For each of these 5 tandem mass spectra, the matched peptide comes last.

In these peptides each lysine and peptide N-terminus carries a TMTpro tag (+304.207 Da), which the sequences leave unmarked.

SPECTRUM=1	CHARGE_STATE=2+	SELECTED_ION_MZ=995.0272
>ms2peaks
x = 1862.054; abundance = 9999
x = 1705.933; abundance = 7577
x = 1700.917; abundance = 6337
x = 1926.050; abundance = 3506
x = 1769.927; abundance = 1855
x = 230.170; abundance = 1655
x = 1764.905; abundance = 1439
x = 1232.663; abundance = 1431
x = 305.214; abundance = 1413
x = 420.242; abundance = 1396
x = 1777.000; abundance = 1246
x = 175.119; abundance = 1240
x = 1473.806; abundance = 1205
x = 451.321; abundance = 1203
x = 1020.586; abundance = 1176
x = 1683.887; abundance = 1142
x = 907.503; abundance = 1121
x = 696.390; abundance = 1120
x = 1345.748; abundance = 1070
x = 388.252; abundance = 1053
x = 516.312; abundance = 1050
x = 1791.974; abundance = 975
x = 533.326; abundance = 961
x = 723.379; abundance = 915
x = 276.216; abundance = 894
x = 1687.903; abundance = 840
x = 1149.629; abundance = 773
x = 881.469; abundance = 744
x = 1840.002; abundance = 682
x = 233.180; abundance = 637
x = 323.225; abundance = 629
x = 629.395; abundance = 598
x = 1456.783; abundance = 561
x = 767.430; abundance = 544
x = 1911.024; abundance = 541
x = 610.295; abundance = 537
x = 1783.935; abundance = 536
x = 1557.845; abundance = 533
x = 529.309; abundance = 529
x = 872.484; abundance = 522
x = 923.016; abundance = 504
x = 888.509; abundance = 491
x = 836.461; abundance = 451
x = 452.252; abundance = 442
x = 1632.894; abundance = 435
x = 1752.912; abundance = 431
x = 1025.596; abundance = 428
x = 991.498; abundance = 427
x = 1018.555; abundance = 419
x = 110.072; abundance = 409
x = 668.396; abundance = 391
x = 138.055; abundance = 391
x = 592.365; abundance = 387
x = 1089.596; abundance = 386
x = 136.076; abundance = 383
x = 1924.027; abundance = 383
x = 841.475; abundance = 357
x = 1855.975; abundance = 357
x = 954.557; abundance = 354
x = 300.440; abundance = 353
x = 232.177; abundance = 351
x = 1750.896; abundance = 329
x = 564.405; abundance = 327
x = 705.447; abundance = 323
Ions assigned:
mz,ion
175.12,y1 +R
610.30,y5
723.38,y6 +L
836.46,y7 +I
907.50,y8 +A
1020.59,y9 +L
1149.63,y10 +E
452.25,b1 +M[+15.9949]
1232.66,y11-CH4SO
1345.75,y12-CH4SO
1473.81,y13-CH4SO
516.31,b2-CH4SO
629.40,b3-CH4SO
1018.56,b6-CH4SO
1089.60,b7-CH4SO
136.08,imm(Y)
305.21,tag ion
Match: M[+15.9949]QLM[+15.9949]ELAILNGTYR
Match confidence: 90%
Formula: C80[13C]7H146N20[15N]2O26S2 | Precursor mass error: +0.1 ppm | Organism: Homo sapiens

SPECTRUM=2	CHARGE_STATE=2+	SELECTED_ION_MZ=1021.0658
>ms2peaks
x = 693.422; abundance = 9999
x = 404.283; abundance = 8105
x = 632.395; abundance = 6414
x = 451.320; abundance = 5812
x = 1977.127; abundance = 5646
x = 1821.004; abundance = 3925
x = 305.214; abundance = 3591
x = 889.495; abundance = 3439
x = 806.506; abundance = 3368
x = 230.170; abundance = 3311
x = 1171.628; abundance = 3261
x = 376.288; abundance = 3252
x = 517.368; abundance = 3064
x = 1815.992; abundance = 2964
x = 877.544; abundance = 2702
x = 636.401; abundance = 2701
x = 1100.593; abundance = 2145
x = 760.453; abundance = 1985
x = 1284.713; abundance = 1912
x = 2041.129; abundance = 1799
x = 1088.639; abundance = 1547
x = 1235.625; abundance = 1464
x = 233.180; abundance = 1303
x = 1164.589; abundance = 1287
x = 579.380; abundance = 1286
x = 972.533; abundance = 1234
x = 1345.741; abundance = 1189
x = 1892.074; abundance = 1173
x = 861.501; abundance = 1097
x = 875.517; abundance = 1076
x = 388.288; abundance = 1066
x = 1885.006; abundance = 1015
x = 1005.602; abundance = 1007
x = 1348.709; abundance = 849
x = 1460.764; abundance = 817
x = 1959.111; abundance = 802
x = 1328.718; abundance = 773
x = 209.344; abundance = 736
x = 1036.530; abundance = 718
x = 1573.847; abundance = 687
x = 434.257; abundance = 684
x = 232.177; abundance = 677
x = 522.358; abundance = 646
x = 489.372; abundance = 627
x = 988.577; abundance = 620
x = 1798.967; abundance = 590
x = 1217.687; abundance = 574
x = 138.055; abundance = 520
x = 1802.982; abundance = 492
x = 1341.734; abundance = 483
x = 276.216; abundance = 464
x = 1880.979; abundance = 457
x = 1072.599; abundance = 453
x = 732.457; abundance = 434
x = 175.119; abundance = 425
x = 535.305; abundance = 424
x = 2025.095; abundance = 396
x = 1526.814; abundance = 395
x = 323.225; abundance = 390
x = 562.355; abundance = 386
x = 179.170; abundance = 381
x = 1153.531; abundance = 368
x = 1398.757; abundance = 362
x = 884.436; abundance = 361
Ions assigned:
mz,ion
451.32,y1 +K
579.38,y2 +Q
636.40,y3 +G
693.42,y4 +G
806.51,y5 +I
877.54,y6 +A
1005.60,y7 +Q
404.28,b1 +V
517.37,b2 +I
632.40,b3 +D
760.45,b4 +Q
889.50,b5 +E
1036.53,b6 +M[+15.9949]
1164.59,b7 +Q
1235.63,b8 +A
1348.71,b9 +I
562.36,y2-NH3
988.58,y7-NH3
1088.64,y8-CH4SO
1217.69,y9-CH4SO
1345.74,y10-CH4SO
1460.76,y11-CH4SO
1573.85,y12-CH4SO
972.53,b6-CH4SO
1100.59,b7-CH4SO
1171.63,b8-CH4SO
1284.71,b9-CH4SO
1341.73,b10-CH4SO
1398.76,b11-CH4SO
1526.81,b12-CH4SO
376.29,a1
489.37,a2
732.46,a4
861.50,a5
2041.13,precursor
305.21,tag ion
Match: VIDQEM[+15.9949]QAIGGQK
Match confidence: 99%
Formula: C75[13C]14H151N19[15N]4O28S | Precursor mass error: -0.0 ppm | Organism: Homo sapiens

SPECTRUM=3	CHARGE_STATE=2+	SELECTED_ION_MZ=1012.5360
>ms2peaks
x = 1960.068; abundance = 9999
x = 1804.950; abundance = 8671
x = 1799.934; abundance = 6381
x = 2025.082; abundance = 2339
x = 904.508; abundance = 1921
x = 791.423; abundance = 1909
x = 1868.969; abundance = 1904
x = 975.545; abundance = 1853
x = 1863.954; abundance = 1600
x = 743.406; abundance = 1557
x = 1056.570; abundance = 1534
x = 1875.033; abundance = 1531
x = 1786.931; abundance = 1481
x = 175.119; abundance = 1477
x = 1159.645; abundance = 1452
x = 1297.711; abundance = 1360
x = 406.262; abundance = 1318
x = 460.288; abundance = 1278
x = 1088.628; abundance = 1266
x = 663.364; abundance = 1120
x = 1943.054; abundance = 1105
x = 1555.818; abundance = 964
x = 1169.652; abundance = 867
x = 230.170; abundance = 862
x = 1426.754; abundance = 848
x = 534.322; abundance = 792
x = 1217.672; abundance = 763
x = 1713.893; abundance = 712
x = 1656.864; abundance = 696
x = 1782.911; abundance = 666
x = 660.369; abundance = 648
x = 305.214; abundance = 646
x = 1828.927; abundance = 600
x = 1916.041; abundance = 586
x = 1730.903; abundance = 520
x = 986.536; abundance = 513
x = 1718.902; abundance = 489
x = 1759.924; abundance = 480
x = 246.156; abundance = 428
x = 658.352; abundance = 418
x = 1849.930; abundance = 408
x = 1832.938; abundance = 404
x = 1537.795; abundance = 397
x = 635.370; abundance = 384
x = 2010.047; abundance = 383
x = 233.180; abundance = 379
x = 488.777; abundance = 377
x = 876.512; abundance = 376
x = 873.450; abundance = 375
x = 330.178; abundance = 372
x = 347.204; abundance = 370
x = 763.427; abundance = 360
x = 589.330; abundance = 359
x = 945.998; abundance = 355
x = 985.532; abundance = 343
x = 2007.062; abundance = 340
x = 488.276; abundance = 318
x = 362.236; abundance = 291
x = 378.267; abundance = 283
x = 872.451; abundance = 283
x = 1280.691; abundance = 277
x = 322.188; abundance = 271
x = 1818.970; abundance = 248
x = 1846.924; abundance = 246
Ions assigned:
mz,ion
175.12,y1 +R
246.16,y2 +A
347.20,y3 +T
460.29,y4 +L
589.33,y5 +E
660.37,y6 +A
406.26,b1 +T
534.32,b2 +Q
663.36,b3 +E
791.42,b4 +Q
904.51,b5 +L
975.55,b6 +A
1088.63,b7 +L
1217.67,b8 +E
330.18,y3-NH3
743.41,y7-CH4SO
872.45,y8-CH4SO
985.53,y9-CH4SO
1056.57,y10-CH4SO
1169.65,y11-CH4SO
1297.71,y12-CH4SO
1426.75,y13-CH4SO
1832.94,b14-NH3
378.27,a1
635.37,a3
763.43,a4
876.51,a5
305.21,tag ion
Match: TQEQLALEM[+15.9949]AELTAR
Match confidence: 99%
Formula: C79[13C]7H147N21[15N]2O30S | Precursor mass error: -0.3 ppm | Organism: Homo sapiens

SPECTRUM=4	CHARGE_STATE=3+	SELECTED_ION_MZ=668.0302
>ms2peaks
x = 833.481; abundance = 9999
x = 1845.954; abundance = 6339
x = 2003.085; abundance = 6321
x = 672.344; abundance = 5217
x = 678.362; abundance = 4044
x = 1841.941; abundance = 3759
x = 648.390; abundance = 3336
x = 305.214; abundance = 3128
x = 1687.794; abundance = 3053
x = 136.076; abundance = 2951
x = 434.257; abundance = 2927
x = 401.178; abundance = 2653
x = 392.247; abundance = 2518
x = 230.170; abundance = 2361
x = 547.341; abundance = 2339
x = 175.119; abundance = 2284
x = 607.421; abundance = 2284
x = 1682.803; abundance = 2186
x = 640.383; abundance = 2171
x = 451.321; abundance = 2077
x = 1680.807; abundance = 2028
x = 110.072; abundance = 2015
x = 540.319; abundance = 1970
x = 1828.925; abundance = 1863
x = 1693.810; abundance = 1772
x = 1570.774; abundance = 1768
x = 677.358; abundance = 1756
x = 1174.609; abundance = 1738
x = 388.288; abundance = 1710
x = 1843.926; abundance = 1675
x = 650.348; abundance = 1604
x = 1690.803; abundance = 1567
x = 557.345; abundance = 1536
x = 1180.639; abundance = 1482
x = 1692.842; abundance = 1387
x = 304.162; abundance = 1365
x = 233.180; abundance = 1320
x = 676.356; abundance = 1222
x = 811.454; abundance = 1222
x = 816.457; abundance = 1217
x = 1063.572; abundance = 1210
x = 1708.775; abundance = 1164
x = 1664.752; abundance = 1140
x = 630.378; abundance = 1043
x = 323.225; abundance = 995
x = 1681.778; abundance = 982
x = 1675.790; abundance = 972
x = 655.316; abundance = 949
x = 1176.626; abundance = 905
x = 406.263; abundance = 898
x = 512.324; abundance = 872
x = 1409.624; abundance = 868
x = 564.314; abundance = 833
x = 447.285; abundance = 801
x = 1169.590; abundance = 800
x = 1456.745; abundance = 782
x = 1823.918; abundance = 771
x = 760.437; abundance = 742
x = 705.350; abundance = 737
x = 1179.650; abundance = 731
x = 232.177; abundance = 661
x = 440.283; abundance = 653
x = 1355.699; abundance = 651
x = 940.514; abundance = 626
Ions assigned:
mz,ion
175.12,y1 +R
607.42,y2 +K
434.26,b1 +E
547.34,b2 +I
406.26,a1
648.39,a3
305.21,tag ion
Match: EIEM[+15.9949]INESEKR
Match confidence: 90%
Formula: C72[13C]14H146N18[15N]4O29S | Precursor mass error: -0.5 ppm | Organism: Homo sapiens

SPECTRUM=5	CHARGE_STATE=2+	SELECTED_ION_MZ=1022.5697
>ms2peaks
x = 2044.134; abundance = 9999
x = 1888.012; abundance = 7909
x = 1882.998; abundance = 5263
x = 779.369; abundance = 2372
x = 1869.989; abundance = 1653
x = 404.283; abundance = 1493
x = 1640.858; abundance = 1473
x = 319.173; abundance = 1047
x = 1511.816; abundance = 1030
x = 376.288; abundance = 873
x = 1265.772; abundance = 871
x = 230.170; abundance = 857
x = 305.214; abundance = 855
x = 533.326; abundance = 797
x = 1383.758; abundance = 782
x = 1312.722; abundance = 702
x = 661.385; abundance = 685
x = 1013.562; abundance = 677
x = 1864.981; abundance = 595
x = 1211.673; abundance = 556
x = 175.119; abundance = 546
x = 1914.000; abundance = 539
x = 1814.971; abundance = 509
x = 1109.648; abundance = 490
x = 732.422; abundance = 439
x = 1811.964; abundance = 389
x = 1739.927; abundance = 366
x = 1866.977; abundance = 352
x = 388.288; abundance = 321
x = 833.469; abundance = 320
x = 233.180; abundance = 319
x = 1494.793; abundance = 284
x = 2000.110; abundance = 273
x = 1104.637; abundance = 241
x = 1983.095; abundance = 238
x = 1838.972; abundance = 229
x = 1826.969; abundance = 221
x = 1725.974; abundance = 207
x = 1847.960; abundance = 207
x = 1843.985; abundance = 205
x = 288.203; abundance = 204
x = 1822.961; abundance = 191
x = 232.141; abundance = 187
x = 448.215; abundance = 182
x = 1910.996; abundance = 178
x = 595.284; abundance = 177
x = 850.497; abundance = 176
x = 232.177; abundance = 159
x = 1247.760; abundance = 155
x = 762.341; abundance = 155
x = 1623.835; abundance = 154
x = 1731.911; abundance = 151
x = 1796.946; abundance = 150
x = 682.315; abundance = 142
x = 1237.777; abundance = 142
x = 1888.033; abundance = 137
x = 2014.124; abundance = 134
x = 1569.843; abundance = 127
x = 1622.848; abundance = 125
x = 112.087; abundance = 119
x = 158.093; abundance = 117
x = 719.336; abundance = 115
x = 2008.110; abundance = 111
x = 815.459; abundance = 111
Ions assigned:
mz,ion
175.12,y1 +R
232.14,y2 +G
319.17,y3 +S
448.22,y4 +E
595.28,y5 +F
682.32,y6 +S
779.37,y7 +P
1211.67,y8 +K
1312.72,y9 +T
1383.76,y10 +A
1511.82,y11 +Q
1640.86,y12 +E
404.28,b1 +V
533.33,b2 +E
661.39,b3 +Q
732.42,b4 +A
833.47,b5 +T
1265.77,b6 +K
1725.97,b10
158.09,y1-NH3
762.34,y7-NH3
1494.79,y11-NH3
1622.85,y12-H2O
1623.84,y12-NH3
815.46,b5-H2O
1247.76,b6-H2O
376.29,a1
1237.78,a6
1013.56,precursor-H2O^2+
2044.13,precursor
112.09,imm(R-NH3)
305.21,tag ion
Match: VEQATKPSFESGR
Match confidence: 99%
Formula: C77[13C]14H148N20[15N]4O28 | Precursor mass error: +0.1 ppm | Organism: Homo sapiens

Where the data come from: The material is from Homo sapiens. The peptides result from digestion with trypsin. Run on Q Exactive HF-X. Peaks come from MaxQuant's processed lists, in which most multiply charged fragments are given as 1+.